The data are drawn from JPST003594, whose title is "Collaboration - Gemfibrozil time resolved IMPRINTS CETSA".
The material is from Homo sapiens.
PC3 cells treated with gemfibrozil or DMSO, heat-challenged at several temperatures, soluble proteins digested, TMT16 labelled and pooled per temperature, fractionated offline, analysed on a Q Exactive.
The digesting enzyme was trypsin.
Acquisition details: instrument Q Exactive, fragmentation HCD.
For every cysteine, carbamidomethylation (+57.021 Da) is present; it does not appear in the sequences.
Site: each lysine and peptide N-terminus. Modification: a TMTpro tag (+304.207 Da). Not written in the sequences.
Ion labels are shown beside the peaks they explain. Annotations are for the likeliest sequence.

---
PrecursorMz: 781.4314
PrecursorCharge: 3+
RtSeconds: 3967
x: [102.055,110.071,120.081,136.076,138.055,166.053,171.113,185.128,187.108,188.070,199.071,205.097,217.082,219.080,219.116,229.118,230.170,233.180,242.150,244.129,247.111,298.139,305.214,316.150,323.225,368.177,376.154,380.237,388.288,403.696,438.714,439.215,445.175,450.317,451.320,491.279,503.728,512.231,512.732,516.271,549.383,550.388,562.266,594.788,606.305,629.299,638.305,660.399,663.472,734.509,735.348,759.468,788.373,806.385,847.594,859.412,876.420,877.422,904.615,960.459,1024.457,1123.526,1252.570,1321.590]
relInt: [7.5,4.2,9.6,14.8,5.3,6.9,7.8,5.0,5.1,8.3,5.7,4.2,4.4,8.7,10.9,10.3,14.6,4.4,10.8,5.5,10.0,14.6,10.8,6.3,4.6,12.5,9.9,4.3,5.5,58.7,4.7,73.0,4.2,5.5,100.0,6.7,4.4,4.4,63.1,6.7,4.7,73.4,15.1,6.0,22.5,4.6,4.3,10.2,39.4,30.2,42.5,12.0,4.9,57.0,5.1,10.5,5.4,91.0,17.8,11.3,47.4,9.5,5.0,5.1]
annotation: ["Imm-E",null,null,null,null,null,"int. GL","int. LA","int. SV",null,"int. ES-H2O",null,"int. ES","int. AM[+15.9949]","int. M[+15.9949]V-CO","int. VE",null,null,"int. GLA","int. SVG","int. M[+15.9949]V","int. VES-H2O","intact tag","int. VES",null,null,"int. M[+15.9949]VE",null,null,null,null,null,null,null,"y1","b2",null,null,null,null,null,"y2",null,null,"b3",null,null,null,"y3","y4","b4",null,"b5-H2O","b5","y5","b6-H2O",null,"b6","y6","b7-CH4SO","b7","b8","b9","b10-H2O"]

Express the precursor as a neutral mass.
By the relation M = (m/z − 1.00728) × 3, M is 2341.272 Da.

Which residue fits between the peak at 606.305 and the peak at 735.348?
That is a gap of 129.043, so it matches glutamate (E) (residue mass 129.043).

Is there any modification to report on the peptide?
Yes: oxidation on M7.

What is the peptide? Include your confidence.
GEDEAAM[+15.9949]VESVGLALVK
Match confidence: almost certain
Could also be: nothing close

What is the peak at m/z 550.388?
Ion: y2. m/z: 550.388. Corresponds to the last 2 residues (VK), charge 1+.

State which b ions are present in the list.
b2, b3, b4, b5, b6, b7, b8 and b9.

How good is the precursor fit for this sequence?
The computed m/z is 781.4305; the error is therefore +1.2 ppm.

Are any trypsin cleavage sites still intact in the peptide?
It has none.